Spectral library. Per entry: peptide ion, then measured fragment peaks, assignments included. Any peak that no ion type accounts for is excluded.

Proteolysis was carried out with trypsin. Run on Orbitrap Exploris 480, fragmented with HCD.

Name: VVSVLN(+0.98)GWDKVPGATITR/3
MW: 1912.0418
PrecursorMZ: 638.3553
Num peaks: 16
159.093 13 imm. W
159.112 17 VS-CO internal
171.149 77 a2
175.119 25 y1
187.107 16 VS internal
199.144 34 b2
268.164 22 b3-H2O
358.206 14 y7^2
618.351 11 y6
650.849 17 y12^2
708.364 19 y13^2
715.410 100 y7
764.910 16 y14^2
814.479 23 y8
857.961 35 y16^2
1057.600 13 y10
Est. probability: 0.98